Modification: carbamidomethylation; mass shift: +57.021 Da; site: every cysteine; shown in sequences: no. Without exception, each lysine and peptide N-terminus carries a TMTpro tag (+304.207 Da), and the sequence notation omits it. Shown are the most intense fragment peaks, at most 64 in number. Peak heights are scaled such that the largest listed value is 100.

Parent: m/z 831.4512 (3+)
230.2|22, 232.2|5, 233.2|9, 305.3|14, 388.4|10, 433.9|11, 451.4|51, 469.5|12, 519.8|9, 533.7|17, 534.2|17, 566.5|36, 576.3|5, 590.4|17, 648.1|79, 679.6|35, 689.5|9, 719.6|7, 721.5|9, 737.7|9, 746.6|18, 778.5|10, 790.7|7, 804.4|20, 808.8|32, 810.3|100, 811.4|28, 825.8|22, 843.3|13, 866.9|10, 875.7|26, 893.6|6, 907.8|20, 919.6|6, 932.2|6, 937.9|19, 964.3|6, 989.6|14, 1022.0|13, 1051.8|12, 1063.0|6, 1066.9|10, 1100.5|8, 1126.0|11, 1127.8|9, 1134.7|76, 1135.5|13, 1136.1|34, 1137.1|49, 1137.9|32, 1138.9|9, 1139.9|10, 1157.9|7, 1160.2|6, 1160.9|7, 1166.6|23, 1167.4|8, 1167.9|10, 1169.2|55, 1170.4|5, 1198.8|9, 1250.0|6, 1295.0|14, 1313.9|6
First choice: KEAELDM[Oxidation]NEELDK (near certain, 99%)
Modifications: oxidation on M7
Formula: C88[13C]21H181N19[15N]6O37S
Matched intensity: 38%
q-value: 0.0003
Order taken from the database: A3-E4, N8-E9
Labelled peaks: b6 2+ = 648.1; y1 = 451.4; y2 = 566.5; y3 = 679.6; y4 = 808.8; p-H2O 3+ = 825.8; b10 2+ = 907.8; b3 or y5 = 937.9; b4 2+ = 534.2; b6 = 1295.0; b9 2+ = 843.3; y6 = 1051.8; b3 2+ or y5 2+ = 469.5; b2 2+ = 433.9; b2 = 866.9; b4 = 1066.9; y10 2+ or b8 2+ = 778.5; b7 2+ = 721.5; b1 = 737.7; y7 = 1198.8; y4-H2O = 790.7; y8 = 1313.9; b11 2+ = 964.3

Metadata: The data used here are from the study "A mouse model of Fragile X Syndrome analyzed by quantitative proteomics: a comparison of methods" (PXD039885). This sample is of Mus musculus origin. Experimental condition: material: cerebellum; tmt mix: wild type and Fmr1 knockout. Proteolysis: trypsin. Recorded with HCD fragmentation (instrument: Orbitrap Eclipse). MS2 resolution: low (0.5 m/z tolerance).